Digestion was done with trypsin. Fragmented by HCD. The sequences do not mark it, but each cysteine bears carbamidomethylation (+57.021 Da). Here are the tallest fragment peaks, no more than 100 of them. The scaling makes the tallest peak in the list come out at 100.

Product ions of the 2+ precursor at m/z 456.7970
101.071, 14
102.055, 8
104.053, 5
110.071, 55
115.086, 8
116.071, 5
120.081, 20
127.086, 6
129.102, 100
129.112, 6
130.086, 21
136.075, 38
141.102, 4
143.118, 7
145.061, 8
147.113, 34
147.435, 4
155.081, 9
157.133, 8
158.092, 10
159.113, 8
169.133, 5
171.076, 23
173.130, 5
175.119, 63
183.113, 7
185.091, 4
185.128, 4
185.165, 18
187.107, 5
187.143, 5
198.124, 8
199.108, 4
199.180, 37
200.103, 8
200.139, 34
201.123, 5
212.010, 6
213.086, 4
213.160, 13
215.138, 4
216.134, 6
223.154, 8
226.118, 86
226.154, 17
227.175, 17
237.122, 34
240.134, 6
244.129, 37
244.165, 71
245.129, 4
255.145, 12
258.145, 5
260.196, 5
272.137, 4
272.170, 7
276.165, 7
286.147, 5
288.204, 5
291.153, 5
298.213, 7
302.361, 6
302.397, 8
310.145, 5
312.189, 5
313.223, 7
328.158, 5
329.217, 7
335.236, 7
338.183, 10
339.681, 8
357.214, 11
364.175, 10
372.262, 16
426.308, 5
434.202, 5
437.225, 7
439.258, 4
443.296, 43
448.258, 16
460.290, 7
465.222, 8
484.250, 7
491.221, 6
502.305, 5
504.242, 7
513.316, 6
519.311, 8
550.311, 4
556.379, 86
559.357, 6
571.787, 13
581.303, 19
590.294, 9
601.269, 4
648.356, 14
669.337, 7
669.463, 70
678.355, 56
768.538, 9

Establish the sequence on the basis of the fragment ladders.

Neutral precursor mass: 911.579 Da, from m/z 456.7970 at charge 2+.

y ladder (C-terminus first), start = water + proton (19.018):
y1 147.113: +128.095 = K
y2 244.165: +97.052 = P
y3 372.262: +128.097 = K
y4 443.296: +71.034 = A
y5 556.379: +113.083 = L/I
y6 669.463: +113.084 = L/I
y7 768.538: +99.075 = V
Going from the last y ion to the whole peptide (MH+): 144.05 = a gap consistent with G + S

b series, reading in from the N-terminus, initial value a proton (1.007):
b2 145.061: +144.054 = a gap consistent with G + S
b3 244.129: +99.068 = V
b4 357.214: +113.085 = L/I

These singly charged ions give only part of the sequence: [144.054 Da]VLLAKPK. Leu and Ile weigh the same, so both are written L.

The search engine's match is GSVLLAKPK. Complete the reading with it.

Gap 144.054 -> GS (144.053)
Peptide mass: 911.580 Da (calculated).

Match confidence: 99%
Matched peaks: y_1-H2O+ (129.10) | y_1-NH3+ (130.09) | b_2+ (145.06) | y_1+ (147.11) | a_3+ (216.13) | b_3-H2O+ (226.12) | y_2-H2O+ (226.15) | b_3+ (244.13) | y_2+ (244.17) | b_3+ isotope (245.13) | internal-LLA (298.21) | internal-LAK (313.22) | a_4+ (329.22) | y_6++ (335.24) | b_4+ (357.21) | y_3+ (372.26) | internal-LLAK (426.31) | y_4+ (443.30) | y_5+ (556.38) | y_6+ (669.46) | y_7+ (768.54)